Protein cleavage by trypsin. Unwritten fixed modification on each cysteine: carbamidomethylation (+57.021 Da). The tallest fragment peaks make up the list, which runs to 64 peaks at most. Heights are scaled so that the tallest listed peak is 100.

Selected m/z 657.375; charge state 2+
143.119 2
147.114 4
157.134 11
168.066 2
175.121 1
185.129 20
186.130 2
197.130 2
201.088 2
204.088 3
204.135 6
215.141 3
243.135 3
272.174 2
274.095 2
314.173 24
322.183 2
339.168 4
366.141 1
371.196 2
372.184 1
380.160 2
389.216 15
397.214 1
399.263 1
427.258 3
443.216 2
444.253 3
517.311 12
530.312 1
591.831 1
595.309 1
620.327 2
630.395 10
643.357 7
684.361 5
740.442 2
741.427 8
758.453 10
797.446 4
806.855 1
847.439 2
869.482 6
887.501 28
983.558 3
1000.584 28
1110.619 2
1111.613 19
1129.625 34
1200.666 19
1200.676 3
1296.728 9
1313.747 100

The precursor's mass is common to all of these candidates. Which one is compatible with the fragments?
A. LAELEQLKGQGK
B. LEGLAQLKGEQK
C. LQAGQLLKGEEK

A fits best. A count of matched b and y ions gives 17 for A, 4 for B and 2 for C.

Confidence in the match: near certain
Fragment annotation: 147.114 y1; 204.135 y2; 389.216 y4; 517.311 y5; 630.395 y6; 758.453 y7; 887.501 y8; 444.253 y8++; 1000.584 y9; 1129.625 y10; 1200.666 y11; 185.129 b2; 314.173 b3; 427.258 b4; 684.361 b6; 797.446 b7; 1110.619 b10; 741.427 y7-NH3; 869.482 y8-H2O; 983.558 y9-NH3; 1111.613 y10-H2O; 591.831 y11-H2O++; 157.134 a2; 399.263 a4; 1313.747 prec; 201.088 int AE; 215.141 int EL-CO; 243.135 int EL; 371.196 int LEQ; 443.216 int AELE